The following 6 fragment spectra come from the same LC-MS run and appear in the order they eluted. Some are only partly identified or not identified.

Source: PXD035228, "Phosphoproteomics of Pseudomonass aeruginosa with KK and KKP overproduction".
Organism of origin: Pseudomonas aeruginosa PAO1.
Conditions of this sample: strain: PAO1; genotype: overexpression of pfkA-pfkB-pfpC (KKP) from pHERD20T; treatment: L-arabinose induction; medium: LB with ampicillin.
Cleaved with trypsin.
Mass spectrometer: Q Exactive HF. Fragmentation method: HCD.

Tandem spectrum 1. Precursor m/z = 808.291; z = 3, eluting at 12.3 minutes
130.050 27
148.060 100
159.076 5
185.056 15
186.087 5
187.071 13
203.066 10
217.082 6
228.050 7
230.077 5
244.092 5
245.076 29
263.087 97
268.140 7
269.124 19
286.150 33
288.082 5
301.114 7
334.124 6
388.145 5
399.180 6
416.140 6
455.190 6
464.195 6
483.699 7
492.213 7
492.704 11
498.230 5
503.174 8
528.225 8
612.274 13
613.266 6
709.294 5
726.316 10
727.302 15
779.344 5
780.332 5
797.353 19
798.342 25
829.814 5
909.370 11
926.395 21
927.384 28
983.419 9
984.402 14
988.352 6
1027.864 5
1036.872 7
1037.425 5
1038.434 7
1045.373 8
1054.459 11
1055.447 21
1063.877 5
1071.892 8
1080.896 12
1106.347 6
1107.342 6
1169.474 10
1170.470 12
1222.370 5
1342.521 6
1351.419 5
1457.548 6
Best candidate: ERPNDN(deam)AEGADGDDNSDSDNADE [possible, 50%]; or ERPN(deam)DNAEGADGDDNSDSDNADE [possible, 40%]
Source protein: Small ribosomal subunit protein bS6 (rpsF, Q9HUM9)
Annotation for the first candidate:
y1+ 148.060
y2+ 263.087
y3+ 334.124
b2+ 286.150
b5+ 612.274
b6+ 727.302
b7+ 798.342
b8+ 927.384
b8++ 464.195
b9+ 984.402
b9++ 492.704
b10+ 1055.447
b10++ 528.225
b11+ 1170.470
b13+ 1342.521
b14+ 1457.548
b16++ 829.814
b19++ 988.352
b20++ 1045.373
b21++ 1080.896
y1-H2O+ 130.050
y2-H2O+ 245.076
y13-NH3+ 1351.419
b2-H2O+ 268.140
b2-NH3+ 269.124
b6-H2O+ 709.294
b7-H2O+ 780.332
b8-H2O+ 909.370
b8-H2O++ 455.190
b9-H2O++ 483.699
b10-H2O+ 1037.425
b20-NH3++ 1036.872
b21-H2O++ 1071.892
int. N(deam)A-CO 159.076
int. SD-H2O 185.056
int. NA 186.087
int. N(deam)A 187.071
int. SD 203.066
int. ND 230.077
int. GAD 244.092
int. DGD 288.082
int. DNA 301.114
int. SDNA 388.145
int. NDN(deam)A 416.140

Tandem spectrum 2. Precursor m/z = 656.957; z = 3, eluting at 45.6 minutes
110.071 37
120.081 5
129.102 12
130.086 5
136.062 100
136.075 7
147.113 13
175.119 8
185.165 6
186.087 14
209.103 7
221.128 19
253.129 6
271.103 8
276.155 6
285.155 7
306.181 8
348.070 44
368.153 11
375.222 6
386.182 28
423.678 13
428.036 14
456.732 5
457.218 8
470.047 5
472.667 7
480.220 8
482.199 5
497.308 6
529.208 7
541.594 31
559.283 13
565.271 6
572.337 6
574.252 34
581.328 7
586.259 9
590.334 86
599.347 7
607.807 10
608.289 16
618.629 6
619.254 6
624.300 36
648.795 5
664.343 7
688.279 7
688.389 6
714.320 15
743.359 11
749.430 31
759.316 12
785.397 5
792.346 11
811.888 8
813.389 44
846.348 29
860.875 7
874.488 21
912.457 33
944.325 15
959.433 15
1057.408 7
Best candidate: TFHAEAGVVISAS(ph)HNPHD [probable, 95%]
Calculated monoisotopic mass: 1967.8527 Da | Backbone bonds with an ion: 12 of 17 | Source protein: Phosphoglucosamine mutase (glmM, Q9HV50) | Order not shown by the fragments: T1-F2, A6-G7, S11-S13, H17-D18
Annotation:
y2+ 271.103
y3+ 368.153
y4+ 482.199
y5+ 619.254
y8+ 944.325
y8++ 472.667
y9+ 1057.408
y9++ 529.208
y15++ 792.346
y16++ 860.875
y16+++ 574.252
b3+ 386.182
b4+ 457.218
b5+ 586.259
b7+ 714.320
b8+ 813.389
b9+ 912.457
b9++ 456.732
y6-H3PO4+ 688.279
y7-H3PO4+ 759.316
y8-H3PO4+ 846.348
y8-H3PO4++ 423.678
y9-H3PO4+ 959.433
y9-H3PO4++ 480.220
y15-H3PO4++ 743.359
y16-H3PO4++ 811.888
a2+ 221.128
a8+ 785.397
prec-H3PO4+++ 624.300
int. HA 209.103
imm. H 110.071
imm. F 120.081

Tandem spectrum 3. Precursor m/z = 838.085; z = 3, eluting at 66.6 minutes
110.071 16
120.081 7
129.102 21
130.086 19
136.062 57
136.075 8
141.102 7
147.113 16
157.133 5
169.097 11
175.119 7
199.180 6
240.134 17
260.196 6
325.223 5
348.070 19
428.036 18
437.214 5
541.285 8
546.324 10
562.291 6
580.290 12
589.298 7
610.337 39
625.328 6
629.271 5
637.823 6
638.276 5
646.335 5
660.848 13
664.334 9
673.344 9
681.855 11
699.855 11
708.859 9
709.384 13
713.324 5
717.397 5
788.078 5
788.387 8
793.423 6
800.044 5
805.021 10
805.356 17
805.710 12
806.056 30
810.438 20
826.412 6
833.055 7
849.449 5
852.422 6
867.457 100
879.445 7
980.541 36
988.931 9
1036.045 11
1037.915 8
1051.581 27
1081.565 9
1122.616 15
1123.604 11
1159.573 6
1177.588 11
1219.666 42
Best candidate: MT(ph)KTVIHTDNAPAAIGTYSQAIK at M+1 [probable, 85%]; or MTKT(ph)VIHTDNAPAAIGTYSQAIK at M+1 [unlikely, 15%]
Calculated monoisotopic mass: 2510.2240 Da | Backbone bonds with an ion: 12 of 22 | Source protein: RidA family protein (PA5339, Q9HTL9) | Order not shown by the fragments: M1-K3, T4-I6, H7-A11, S19-A21
Annotation for the first candidate:
y1+ 147.113
y2+ 260.196
y5+ 546.324
y6+ 709.384
y7+ 810.438
y8+ 867.457
y9+ 980.541
y10+ 1051.581
y11+ 1122.616
y12+ 1219.666
y12++ 610.337
y17++ 879.445
y20++ 1036.045
y1-H2O+ 129.102
y1-NH3+ 130.086
y8-H2O+ 849.449
b11-NH3++ 638.276
int. AP-CO 141.102
int. AP 169.097
int. APA 240.134
imm. H 110.071
imm. Y 136.075

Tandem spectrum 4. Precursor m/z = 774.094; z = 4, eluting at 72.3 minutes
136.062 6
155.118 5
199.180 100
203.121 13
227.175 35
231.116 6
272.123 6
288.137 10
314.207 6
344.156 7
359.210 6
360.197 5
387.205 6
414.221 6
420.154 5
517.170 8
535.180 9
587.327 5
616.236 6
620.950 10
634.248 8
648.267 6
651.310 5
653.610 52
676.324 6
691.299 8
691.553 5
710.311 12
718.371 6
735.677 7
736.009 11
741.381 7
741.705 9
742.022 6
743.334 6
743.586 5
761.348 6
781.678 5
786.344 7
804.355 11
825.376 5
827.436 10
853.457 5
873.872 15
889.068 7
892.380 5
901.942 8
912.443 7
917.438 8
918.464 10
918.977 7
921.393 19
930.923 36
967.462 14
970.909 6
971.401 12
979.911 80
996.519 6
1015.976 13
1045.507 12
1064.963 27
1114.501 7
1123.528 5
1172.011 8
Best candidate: GLISGSGMDVGLPDGQMGNS(ph)EVGHMNLGAGR [unlikely, 35%]; or GLIS(ph)GSGMDVGLPDGQMGNSEVGHMNLGAGR [unlikely, 15%]; or GLISGS(ph)GMDVGLPDGQMGNSEVGHMNLGAGR [unlikely, 10%]
Annotation for the first candidate:
y4+ 360.197
y6+ 587.327
y7+ 718.371
y9+ 912.443
b10+ 917.438
y11-NH3+ 1123.528

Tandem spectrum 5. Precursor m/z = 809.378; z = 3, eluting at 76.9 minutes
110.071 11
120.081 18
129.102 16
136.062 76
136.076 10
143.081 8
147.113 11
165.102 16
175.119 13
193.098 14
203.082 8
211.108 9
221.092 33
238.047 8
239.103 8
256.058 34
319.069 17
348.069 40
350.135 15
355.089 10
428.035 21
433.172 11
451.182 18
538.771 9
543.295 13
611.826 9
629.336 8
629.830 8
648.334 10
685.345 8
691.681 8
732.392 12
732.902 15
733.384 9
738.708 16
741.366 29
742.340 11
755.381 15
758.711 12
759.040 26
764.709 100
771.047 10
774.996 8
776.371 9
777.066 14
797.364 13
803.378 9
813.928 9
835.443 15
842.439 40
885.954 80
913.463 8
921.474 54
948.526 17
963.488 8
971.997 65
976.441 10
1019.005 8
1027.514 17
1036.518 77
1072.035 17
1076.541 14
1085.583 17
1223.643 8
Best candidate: MAAET(ph)ASGYIQHHLQNLTFGR at M+1 [confident, 99%]
Calculated monoisotopic mass: 2424.1046 Da | Backbone bonds with an ion: 11 of 20 | Source protein: ATP synthase subunit a (atpB, Q9HT14) | Order not shown by the fragments: M1-A2, A3-T5, I10-Q11, Q15-G20
Annotation:
y1+ 175.119
y7+ 835.443
y8+ 948.526
y9+ 1085.583
y9++ 543.295
y10++ 611.826
y12++ 732.392
y13++ 813.928
y14++ 842.439
y15++ 885.954
y16++ 921.474
b2+ 203.082
y18-H3PO4++ 1027.514
imm. H 110.071
imm. F 120.081
imm. Y 136.076

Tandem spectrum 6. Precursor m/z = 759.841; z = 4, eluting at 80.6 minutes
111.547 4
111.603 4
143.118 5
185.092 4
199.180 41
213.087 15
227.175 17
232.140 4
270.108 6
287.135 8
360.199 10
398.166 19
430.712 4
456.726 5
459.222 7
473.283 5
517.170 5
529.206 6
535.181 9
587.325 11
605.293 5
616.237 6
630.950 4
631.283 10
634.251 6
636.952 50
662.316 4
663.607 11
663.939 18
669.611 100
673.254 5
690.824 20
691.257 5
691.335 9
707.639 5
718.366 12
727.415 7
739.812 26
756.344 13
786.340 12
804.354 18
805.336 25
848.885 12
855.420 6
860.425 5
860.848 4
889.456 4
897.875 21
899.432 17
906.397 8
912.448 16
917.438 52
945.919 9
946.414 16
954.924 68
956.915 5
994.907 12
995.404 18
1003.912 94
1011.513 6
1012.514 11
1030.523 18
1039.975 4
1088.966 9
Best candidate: LISGSGMDVGLPDGQMGNS(ph)EVGHMNLGAGR [confident, 99%]
Calculated monoisotopic mass: 3035.3300 Da | Backbone bonds with an ion: 15 of 29 | Source protein: 2,3-bisphosphoglycerate-independent phosphoglycerate mutase (gpmI, Q9HU53) | Order not shown by the fragments: S3-V9, P12-D13, G14-Q15, G17-E20, G27-A28, G29-R30
Annotation:
y2+ 232.140
y4+ 360.199
y5+ 473.283
y6+ 587.325
y7+ 718.366
y8+ 855.420
y9+ 912.448
y9++ 456.726
y10+ 1011.513
y14++ 739.812
y15++ 805.336
y17++ 897.875
y19++ 1003.912
y19+++ 669.611
y21++ 1088.966
b2+ 227.175
b9+ 860.425
b10+ 917.438
b11+ 1030.523
y12-H3PO4++ 605.293
y13-H3PO4++ 662.316
y14-H3PO4++ 690.824
y15-H3PO4++ 756.344
y16-NH3++ 860.848
y17-H3PO4++ 848.885
y18-H3PO4++ 906.397
y19-H3PO4++ 954.924
y19-H2O++ 994.907
y19-NH3++ 995.404
y21-H3PO4++ 1039.975
b10-H2O+ 899.432
b11-H2O+ 1012.514
a2+ 199.180
int. PD-CO 185.092
int. PD 213.087
int. PDG 270.108
int. PDGQ 398.166
int. PDGQM 529.206